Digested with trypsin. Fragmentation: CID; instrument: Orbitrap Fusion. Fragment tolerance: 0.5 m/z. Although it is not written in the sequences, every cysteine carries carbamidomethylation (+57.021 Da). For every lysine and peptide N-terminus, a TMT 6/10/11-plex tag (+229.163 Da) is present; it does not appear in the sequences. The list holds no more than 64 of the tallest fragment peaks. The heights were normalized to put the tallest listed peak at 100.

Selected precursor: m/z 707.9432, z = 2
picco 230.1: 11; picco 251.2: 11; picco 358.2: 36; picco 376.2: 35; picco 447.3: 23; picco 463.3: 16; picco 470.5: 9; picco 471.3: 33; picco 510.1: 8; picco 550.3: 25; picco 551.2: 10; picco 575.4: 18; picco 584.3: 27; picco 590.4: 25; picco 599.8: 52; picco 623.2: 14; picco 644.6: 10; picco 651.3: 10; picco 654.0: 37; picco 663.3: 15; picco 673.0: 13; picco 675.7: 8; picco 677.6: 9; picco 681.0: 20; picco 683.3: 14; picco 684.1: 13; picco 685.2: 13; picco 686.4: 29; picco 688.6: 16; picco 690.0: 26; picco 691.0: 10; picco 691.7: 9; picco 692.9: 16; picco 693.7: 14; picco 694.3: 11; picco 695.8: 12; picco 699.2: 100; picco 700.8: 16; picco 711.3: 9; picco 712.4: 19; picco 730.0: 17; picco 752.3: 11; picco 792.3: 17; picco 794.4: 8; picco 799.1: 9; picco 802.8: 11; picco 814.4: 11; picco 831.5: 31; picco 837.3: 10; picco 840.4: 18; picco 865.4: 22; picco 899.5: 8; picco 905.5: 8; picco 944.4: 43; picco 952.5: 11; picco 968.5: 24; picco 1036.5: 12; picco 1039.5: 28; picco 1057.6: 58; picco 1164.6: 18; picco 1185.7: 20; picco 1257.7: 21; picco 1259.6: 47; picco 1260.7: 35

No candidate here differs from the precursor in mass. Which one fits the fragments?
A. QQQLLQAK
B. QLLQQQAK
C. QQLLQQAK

B, sequence QLLQQQAK.

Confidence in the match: 0.99
Peak labels: b1 at 358.2 | y1 at 376.2 | y2 at 447.3 | b2 at 471.3 | y3 at 575.4 | b3 at 584.3 | y4-NH3 at 686.4 | b4-H2O at 694.3 | prec-H2O++ at 699.2 | b4 at 712.4 | y5-NH3 at 814.4 | y5 at 831.5 | b5 at 840.4 | y6 at 944.4 | b6 at 968.5 | b7 at 1039.5 | y7 at 1057.6